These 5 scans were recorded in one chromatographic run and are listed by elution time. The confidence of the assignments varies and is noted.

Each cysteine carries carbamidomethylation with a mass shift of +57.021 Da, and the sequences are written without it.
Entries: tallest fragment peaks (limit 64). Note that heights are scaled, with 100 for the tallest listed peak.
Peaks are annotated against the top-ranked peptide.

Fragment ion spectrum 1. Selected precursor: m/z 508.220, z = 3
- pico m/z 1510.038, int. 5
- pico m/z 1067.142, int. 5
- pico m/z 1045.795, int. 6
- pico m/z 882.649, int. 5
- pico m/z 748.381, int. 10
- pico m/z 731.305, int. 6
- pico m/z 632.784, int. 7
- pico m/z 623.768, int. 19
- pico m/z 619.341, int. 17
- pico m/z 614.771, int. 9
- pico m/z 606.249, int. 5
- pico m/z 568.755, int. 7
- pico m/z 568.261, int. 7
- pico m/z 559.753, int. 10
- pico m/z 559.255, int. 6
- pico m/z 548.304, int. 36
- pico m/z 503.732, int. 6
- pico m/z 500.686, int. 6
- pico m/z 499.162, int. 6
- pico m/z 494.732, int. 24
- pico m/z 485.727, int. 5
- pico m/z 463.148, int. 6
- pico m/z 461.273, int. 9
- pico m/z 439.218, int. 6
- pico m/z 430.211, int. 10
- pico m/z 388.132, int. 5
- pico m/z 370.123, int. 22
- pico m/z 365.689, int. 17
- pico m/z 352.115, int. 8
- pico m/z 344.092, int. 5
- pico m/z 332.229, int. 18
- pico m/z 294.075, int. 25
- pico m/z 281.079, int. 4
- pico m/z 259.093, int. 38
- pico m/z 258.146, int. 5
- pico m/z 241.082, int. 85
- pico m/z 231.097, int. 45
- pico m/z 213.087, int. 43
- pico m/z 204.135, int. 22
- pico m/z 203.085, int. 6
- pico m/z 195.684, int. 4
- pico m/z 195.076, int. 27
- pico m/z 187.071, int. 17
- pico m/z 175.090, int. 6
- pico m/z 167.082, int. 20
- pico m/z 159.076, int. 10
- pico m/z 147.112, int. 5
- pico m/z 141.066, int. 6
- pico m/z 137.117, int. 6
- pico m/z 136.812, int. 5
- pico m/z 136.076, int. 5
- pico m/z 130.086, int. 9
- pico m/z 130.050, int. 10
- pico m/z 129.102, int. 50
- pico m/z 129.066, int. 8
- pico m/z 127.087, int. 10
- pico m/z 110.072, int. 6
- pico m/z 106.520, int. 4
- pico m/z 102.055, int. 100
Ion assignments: 147.112 y1, 204.135 y2, 332.229 y3, 461.273 y4, 548.304 y5, 619.341 y6, 748.381 y7, 439.218 y8(2+), 503.732 y9(2+), 568.261 y10(2+), 632.784 y11(2+), 259.093 b2, 388.132 b3, 129.102 y1-H2O, 130.086 y1-NH3, 365.689 y7-H2O(2+), 430.211 y8-H2O(2+), 494.732 y9-H2O(2+), 559.255 y10-H2O(2+), 559.753 y10-NH3(2+), 623.768 y11-H2O(2+), 241.082 b2-H2O, 370.123 b3-H2O, 499.162 b4-H2O, 102.055 a1, 231.097 a2, 141.066 AS-H2O internal, 159.076 AS internal, 258.146 EK internal
Putative peptide: EEEEEEEASEKGK [confident]
Formula: C60H95N15O31 | Backbone bonds with an ion: 11 of 12

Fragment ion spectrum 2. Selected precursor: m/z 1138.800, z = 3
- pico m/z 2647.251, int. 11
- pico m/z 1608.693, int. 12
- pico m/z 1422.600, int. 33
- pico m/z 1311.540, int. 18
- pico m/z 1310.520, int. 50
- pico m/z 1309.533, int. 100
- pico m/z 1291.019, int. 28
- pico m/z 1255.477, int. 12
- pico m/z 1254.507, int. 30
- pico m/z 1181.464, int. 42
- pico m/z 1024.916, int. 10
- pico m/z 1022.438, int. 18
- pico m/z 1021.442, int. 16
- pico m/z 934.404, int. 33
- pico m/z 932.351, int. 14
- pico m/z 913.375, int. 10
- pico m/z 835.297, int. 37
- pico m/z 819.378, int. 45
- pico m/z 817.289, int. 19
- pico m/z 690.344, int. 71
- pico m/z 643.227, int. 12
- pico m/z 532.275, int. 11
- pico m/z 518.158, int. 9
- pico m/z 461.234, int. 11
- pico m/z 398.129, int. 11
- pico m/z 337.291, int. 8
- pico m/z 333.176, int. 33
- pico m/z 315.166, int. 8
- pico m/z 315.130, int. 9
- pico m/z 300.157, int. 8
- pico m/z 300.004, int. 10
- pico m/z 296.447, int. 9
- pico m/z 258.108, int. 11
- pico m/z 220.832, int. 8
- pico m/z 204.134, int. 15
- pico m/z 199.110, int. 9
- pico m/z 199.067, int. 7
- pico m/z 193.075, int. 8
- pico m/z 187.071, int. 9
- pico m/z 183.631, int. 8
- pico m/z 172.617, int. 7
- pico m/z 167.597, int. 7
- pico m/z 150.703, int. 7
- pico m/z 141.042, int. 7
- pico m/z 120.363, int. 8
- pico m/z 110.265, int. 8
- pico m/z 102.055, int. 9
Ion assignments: 204.134 y2, 333.176 y3, 461.234 y4, 532.275 y5, 690.344 y7, 819.378 y8, 934.404 y9, 1021.442 y10, 1181.464 y11, 1309.533 y13, 1422.600 y14, 1608.693 y16, 187.071 b2, 835.297 b10, 932.351 b11, 315.166 y3-H2O, 398.129 b5-H2O, 643.227 b8-H2O, 817.289 b10-H2O, 102.055 a1, 258.108 EQ internal, 300.157 GEI internal, 315.130 EQG internal, 1022.438 y10 isotope
Putative peptide: EGGGDSSASSPTEEEQEQGEIGACSDEGTAQEGK selected as M+1 [probable]
Formula: C131H205N39O66S | Backbone bonds with an ion: 15 of 33

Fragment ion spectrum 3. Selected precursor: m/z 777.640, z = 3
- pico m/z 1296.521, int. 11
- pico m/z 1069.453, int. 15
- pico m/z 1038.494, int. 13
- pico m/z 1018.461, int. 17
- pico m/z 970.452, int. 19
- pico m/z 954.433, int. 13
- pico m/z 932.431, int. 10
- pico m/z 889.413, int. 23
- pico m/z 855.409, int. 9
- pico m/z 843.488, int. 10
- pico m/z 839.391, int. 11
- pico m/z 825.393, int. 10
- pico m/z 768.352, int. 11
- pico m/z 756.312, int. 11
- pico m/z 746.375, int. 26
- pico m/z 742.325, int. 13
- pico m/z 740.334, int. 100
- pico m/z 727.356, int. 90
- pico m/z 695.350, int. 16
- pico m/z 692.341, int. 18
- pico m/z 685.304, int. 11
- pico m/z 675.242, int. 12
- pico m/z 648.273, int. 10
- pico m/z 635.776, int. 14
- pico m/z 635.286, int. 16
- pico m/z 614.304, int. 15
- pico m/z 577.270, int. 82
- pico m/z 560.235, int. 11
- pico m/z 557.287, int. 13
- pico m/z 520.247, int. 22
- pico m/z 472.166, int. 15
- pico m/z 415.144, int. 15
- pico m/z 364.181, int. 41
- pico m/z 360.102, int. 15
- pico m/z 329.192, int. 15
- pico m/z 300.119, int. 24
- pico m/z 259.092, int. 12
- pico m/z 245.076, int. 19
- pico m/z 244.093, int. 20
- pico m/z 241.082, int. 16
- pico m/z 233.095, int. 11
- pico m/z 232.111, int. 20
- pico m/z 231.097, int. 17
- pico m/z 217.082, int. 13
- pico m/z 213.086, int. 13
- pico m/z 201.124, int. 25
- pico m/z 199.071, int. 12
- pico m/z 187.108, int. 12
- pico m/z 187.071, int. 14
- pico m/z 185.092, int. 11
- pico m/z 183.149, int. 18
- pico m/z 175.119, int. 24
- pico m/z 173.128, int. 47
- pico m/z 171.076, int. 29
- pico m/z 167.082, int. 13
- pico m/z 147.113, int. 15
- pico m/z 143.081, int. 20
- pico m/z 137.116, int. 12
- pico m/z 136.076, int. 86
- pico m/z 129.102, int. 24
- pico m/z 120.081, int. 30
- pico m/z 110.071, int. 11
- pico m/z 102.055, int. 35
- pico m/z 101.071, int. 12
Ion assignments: 175.119 y1, 520.247 y5, 577.270 y6, 740.334 y7, 839.391 y8, 954.433 y9, 1069.453 y10, 201.124 b2, 675.242 b6, 560.235 y6-NH3, 1296.521 y12-NH3, 648.273 y12-H2O(2+), 756.312 b7-H2O, 173.128 a2, 360.102 DDE internal, 102.055 imm E, 136.076 imm Y
Putative peptide: SIDDEDVDEN[Deamidated]EDDVYGNSSGR [likely]; alternatively SIDDEDVDENEDDVYGNSSGR selected as M+1 [unlikely]

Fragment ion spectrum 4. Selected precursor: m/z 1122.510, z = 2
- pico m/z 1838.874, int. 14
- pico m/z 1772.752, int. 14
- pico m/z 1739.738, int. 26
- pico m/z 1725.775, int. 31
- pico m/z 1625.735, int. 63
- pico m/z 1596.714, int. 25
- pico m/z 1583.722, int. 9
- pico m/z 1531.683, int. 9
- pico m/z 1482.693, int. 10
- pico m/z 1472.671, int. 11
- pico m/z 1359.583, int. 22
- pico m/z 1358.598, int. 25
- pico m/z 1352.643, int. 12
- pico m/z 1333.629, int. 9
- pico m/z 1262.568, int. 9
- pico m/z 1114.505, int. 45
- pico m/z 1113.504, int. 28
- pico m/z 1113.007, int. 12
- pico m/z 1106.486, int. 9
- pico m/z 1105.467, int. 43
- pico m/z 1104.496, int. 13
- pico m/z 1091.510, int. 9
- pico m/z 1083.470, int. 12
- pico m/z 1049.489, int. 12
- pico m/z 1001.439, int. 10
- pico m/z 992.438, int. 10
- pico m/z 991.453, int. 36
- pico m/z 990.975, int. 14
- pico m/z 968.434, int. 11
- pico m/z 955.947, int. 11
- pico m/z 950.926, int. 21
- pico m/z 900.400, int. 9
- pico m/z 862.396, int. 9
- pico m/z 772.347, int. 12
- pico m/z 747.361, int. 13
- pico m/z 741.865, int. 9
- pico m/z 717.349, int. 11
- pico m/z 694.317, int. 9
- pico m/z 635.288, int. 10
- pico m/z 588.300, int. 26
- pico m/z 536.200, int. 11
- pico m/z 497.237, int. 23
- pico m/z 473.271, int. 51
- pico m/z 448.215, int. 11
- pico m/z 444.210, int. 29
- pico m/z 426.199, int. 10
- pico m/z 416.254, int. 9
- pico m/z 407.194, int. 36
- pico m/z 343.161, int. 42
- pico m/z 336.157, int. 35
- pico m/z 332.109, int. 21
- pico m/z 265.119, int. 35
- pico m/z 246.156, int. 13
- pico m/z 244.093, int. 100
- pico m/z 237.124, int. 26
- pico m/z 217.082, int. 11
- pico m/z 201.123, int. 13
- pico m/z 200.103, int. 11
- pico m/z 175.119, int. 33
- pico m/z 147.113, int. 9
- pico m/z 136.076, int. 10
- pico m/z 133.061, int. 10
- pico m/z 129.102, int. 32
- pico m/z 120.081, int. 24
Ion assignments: 147.113 y1, 416.254 y4, 473.271 y5, 588.300 y6, 717.349 y7, 968.434 y9, 1083.470 y10, 1359.583 y12, 1472.671 y13, 244.093 b2, 343.161 b3, 444.210 b4, 772.347 b7, 129.102 y1-H2O, 201.123 y2-NH3, 426.199 b4-H2O, 497.237 b5-H2O, 1113.504 precursor-H2O(2+), 120.081 imm F
Putative peptide: DQVTAQEIFQ[Deamidated]DNHEDGPTAK [possible]; alternatively DQVTAQEIFQDNHEDGPTAK selected as M+1 [possible]

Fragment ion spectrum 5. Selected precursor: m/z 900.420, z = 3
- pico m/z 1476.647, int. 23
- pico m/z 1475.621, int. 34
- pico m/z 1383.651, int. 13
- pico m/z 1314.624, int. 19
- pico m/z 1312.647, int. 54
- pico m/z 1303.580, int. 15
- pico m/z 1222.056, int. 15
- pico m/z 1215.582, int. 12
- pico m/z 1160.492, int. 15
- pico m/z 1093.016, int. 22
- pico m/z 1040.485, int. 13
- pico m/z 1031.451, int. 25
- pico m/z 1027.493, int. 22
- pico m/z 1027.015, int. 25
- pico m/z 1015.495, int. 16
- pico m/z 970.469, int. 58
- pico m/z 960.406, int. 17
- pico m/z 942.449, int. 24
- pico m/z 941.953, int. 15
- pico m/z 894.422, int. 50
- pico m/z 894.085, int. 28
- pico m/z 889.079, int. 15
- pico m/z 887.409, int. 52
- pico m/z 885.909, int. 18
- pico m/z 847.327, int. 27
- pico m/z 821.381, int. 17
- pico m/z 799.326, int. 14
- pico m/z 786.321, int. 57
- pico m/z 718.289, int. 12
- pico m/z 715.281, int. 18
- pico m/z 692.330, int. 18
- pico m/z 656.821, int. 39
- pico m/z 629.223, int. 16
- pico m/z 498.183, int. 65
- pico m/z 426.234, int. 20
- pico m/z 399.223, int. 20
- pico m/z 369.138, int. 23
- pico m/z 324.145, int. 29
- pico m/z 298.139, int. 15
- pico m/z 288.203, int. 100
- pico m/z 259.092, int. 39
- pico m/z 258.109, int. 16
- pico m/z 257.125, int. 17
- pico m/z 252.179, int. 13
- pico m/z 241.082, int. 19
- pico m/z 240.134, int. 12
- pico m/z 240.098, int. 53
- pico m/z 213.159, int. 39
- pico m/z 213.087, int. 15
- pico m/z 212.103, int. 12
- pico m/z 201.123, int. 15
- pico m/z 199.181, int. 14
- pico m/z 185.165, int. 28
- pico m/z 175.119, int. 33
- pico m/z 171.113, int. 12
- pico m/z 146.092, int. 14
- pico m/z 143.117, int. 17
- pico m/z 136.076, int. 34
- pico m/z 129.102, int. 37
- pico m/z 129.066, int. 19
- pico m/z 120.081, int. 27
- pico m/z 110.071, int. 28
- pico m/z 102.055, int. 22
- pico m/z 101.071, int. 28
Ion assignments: 175.119 y1, 288.203 y2, 887.409 y7, 1015.495 y8, 1215.582 y10, 1312.647 y11, 656.821 y11(2+), 1383.651 y12, 692.330 y12(2+), 821.381 y14(2+), 941.953 y16(2+), 970.469 y17(2+), 1027.015 y18(2+), 258.109 b2, 240.098 b2-H2O, 241.082 b2-NH3, 369.138 b3-H2O, 498.183 b4-H2O, 629.223 b5-H2O, 799.326 b7-H2O, 1040.485 b9-H2O, 102.055 a1, 894.422 precursor-H2O(3+), 143.117 LG-CO internal, 171.113 LG internal, 240.134 APA internal, 259.092 EE internal, 298.139 EAP internal, 426.234 PAEK internal, 101.071 imm Q, 942.449 y16(2+) isotope
Putative peptide: Q[Deamidated]QEEMLGLQEEAPAEKPEEEDLR [likely]; alternatively QQ[Deamidated]EEMLGLQEEAPAEKPEEEDLR [unlikely]; alternatively QQEEMLGLQ[Deamidated]EEAPAEKPEEEDLR [unlikely]

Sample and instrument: The sample derives from Homo sapiens. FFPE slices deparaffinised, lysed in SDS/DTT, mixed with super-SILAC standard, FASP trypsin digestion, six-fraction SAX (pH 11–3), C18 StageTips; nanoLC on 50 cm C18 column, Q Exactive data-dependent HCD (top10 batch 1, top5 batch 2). Digest: trypsin. The method of fragmentation was HCD.